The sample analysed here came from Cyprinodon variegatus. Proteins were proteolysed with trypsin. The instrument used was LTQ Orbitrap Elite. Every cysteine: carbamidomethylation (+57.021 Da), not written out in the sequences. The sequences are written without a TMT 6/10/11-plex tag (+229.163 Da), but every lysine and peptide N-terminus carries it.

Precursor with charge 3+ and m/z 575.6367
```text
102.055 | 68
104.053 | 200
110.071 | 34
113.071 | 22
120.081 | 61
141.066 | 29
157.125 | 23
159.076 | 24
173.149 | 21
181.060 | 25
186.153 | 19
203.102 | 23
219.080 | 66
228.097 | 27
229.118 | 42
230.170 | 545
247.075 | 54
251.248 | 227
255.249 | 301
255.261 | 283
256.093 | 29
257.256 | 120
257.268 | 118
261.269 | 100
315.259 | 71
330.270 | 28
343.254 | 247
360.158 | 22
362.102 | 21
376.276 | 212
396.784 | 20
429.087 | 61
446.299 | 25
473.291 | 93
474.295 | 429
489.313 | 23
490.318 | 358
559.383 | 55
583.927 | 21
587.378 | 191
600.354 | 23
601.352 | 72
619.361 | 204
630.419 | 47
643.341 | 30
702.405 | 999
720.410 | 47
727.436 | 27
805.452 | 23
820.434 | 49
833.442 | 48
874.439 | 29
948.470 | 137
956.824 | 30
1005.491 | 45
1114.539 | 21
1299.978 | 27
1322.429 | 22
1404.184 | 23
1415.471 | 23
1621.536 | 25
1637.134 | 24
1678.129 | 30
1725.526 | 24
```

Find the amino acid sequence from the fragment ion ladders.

Charge 3+ and m/z 575.6367 put the neutral mass of the precursor at 1723.888 Da.

In the y series, reading runs from the C-terminus and begins at water plus a proton (19.018):
y1 376.276: +357.258 = K(+229.16)
y2 490.318: +114.042 = N
y3 619.361: +129.043 = E
y4 720.410: +101.049 = T
How far from the last y ion to MH+? 1004.49 = an unresolved gap

b series (read from the N-terminus; start 1.007, a proton):
b1 343.254: +342.247 = L/I with the terminal +229.16
b2 474.295: +131.041 = M
b3 587.378: +113.083 = L/I
b4 702.405: +115.027 = D
b5 833.442: +131.037 = M
b6 948.470: +115.028 = D
b7 1005.491: +57.021 = G

The peptide LMLDMDGTENK is the match, with a theoretical mass of 1723.889 Da. The ladders do not distinguish L from I.

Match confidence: firm
Assigned peaks:
ion	m/z
imm(E)	102.055
imm(M)	104.053
internal GT-H2O	141.066
internal GT	159.076
internal DM-CO	219.080
internal LD	229.118
tag ion	230.170
internal DM	247.075
a1	315.259
b1	343.254
internal MLD	360.158
internal DMD	362.102
y1	376.276
a2	446.299
y2-NH3	473.291
b2	474.295
y2	490.318
a3	559.383
b3	587.378
y3-H2O	601.352
y3	619.361
b4	702.405
y4	720.410
a5	805.452
b5	833.442
y6-H2O	874.439
b6	948.470
b7	1005.491